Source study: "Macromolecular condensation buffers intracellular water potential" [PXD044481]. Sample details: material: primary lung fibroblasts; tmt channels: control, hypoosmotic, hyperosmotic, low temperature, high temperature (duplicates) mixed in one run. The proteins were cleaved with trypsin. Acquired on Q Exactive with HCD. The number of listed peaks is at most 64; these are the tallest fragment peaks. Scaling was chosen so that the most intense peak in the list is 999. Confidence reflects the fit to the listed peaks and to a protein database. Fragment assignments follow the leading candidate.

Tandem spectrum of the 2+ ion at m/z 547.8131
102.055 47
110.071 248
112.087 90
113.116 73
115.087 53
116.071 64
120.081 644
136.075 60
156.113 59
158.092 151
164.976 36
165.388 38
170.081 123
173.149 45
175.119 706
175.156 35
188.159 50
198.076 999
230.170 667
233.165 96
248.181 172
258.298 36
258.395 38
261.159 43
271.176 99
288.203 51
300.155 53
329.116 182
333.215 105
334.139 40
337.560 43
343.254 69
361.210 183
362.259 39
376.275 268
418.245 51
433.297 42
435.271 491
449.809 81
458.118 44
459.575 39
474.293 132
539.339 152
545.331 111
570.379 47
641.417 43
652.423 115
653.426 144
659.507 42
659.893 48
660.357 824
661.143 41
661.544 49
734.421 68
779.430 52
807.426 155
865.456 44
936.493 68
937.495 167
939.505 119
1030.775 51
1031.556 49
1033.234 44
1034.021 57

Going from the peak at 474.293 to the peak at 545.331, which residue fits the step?
The observed gap, 71.038, agrees with the residue mass of alanine (A), 71.037.

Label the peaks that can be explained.
660.36  b4
175.12  y1
230.17  tag ion
120.08  immonium F
435.27  y3
361.21  b1
807.43  b5
158.09  y1-NH3
474.29  b2
545.33  b3
333.22  a1
271.18  y2-NH3
233.17  FL-CO internal
112.09  immonium R-NH3
734.42  y6
300.16  LAD internal
779.43  a5
418.25  y3-NH3
288.20  y2
261.16  FL internal
334.14  ADF internal

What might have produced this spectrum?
{"(+229.16)-MLADFLR": "secure"}